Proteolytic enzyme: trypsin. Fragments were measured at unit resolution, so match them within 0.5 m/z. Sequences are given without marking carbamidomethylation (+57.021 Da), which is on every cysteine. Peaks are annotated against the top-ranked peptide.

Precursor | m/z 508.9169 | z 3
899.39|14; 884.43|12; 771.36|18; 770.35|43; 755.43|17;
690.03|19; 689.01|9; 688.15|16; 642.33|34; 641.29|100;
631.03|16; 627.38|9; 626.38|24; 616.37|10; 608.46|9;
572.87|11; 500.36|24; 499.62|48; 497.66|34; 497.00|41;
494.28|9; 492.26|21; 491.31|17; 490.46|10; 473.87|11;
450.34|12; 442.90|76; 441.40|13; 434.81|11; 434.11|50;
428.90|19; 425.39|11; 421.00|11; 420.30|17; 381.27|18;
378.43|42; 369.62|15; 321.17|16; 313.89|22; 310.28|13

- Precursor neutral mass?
  1523.729 Da, the result of (m/z minus 1.00728) times 3.

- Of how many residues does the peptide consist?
  It has 12 residues.

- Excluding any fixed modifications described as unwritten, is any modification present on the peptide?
  No.

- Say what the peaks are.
  - y2, 310.28
- y3, 381.27
- y5, 641.29
- y5^2, 321.17
- y6, 770.35
- y7, 899.39
- y7^2, 450.34
- b5, 626.38
- b5^2, 313.89
- b6, 755.43
- b6^2, 378.43
- b7, 884.43
- b7^2, 442.90
- b9^2, 572.87
- b11^2, 690.03
- y4-H2O, 492.26
- b4-H2O, 494.28
- b10^2 or b5-H2O, 608.46
- b5 isotope, 627.38
- y5 isotope, 642.33
- y6 isotope, 771.36

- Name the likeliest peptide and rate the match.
  IRELNEEMEAYK
Confidence: almost certain

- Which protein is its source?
  Radixin (CGI_10017309, K1PUJ1), residues 382 to 393; it is shared, with other genes numbering 5.

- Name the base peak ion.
  What appears at m/z 641.29 is y5, namely the last 5 residues (MEAYK), charge 1+.

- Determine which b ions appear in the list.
  b5, b6, b7, b9 and b11.

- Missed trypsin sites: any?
  The missed-cleavage count is 1, with no cut after R2.